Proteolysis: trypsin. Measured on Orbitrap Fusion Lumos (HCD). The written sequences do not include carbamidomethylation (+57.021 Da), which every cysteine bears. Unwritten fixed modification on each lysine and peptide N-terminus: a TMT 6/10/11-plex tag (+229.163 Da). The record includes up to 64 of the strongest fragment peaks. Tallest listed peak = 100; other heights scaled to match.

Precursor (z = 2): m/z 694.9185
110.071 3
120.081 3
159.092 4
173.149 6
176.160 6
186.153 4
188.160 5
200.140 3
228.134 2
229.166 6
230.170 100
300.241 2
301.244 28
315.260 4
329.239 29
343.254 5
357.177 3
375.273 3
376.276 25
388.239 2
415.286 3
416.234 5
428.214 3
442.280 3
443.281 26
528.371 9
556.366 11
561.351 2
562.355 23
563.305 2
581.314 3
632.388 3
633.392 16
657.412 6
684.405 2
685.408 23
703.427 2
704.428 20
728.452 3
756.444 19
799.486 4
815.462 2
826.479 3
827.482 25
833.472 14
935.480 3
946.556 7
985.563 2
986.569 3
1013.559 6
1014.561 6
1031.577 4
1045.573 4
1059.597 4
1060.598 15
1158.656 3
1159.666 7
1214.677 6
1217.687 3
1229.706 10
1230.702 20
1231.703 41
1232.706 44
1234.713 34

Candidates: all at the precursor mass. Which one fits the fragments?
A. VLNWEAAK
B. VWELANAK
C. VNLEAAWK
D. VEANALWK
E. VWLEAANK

Candidate C, VNLEAAWK.

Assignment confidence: confident
Fragment assignments: 230.170 -> intact tag; 329.239 -> b1+; 301.244 -> a1+; 443.281 -> b2+; 376.276 -> y1+; 827.482 -> b6+; 685.408 -> b4+; 562.355 -> y2+; 704.428 -> y4+; 756.444 -> b5+; 633.392 -> y3+; 1060.598 -> y7+; 833.472 -> y5+; 556.366 -> b3+; 528.371 -> a3+; 946.556 -> y6+; 1014.561 -> b7+ isotope; 1013.559 -> b7+; 657.412 -> a4+; 159.092 -> immonium W; 799.486 -> a6+; 728.452 -> a5+; 415.286 -> a2+; 200.140 -> int. NL-CO; 357.177 -> int. NLE; 986.569 -> a7+ isotope; 428.214 -> int. NLEA; 228.134 -> int. NL; 815.462 -> y5-H2O+; 985.563 -> a7+